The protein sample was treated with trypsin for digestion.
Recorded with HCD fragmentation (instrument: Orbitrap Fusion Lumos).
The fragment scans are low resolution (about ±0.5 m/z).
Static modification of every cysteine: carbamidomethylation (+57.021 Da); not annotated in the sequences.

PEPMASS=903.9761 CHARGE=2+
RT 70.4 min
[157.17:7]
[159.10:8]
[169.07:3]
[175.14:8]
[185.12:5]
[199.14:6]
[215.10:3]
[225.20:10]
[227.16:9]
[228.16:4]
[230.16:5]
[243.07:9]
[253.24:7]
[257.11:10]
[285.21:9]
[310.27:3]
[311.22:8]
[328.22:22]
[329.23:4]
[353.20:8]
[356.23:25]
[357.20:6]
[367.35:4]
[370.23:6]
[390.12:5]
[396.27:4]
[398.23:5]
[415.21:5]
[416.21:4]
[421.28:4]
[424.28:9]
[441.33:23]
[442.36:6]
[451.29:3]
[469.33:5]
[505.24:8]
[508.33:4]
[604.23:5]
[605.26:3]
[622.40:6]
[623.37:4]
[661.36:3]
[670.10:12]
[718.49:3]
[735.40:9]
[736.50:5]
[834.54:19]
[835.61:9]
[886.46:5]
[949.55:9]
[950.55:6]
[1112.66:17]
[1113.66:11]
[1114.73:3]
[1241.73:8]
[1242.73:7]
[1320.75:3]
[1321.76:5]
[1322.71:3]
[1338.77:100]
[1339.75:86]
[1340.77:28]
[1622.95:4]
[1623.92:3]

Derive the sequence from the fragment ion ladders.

The precursor sits at m/z 903.9761 with charge 2+, so the neutral mass is 1805.938 Da.

Beginning at water plus a proton (19.018), read the y ions from the C-terminus:
y1 175.14: +156.12 = R
y3 421.28: +246.14 = maybe D + M, or F + V, or M(+15.99) + V; order not shown
y4 508.33: +87.05 = S
y5 622.40: +114.07 = N
y6 735.40: +113.00 = L/I
y7 834.54: +99.14 = V
y8 949.55: +115.01 = D
y9 1112.66: +163.11 = Y
y10 1241.73: +129.07 = E
y11 1338.77: +97.04 = P
y(n) 1622.95: +284.18 = maybe F + H, or H + M(+15.99), or K/Q + R; order not shown
Subtracting the last y ion from MH+: 183.99 = maybe A + L/I, or P + S; order not shown

Beginning at a proton (1.007), read the b ions from the N-terminus:
b2 185.12: +184.11 = maybe A + L/I, or P + S; order not shown
b(n) 356.23: +171.11 = maybe G + N; order not shown
b(n) 469.33: +113.10 = L/I

What the steps support is (184.11 Da)(171.11 Da)LPEYDVLNS(246.14 Da)R; they leave the rest open. L = Leu or Ile.

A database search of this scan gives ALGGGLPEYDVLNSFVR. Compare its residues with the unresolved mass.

184.11: AL, 184.121 by calculation
171.11: GGG, 171.064 by calculation
246.14: FV, 246.137 by calculation
Its calculated mass is 1805.931 Da, and the precursor gives 1805.938.

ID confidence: firm, 99%
Peaks accounted for: y1 +R 175.14, y3 +FV 421.28, y4 +S 508.33, y5 +N 622.40, y6 +L 735.40, y7 +V 834.54, y8 +D 949.55, y9 +Y 1112.66, y10 +E 1241.73, y11 +P 1338.77, y11^2 670.10, y15 1622.95, b2 +AL 185.12, b5 +GGG 356.23, b6 +L 469.33, y2-17 257.11, y6-17 718.49, y11-18 1320.75, y11-17 1321.76, b3-17 225.20, b6-18 451.29, a5 328.22, a6 441.33, b5 13C 357.20, y6 13C 736.50, y7 13C 835.61, y8 13C 950.55, y9 13C 1113.66, y10 13C 1242.73, y11-17 13C 1322.71, y11 13C 1339.75, y15 13C 1623.92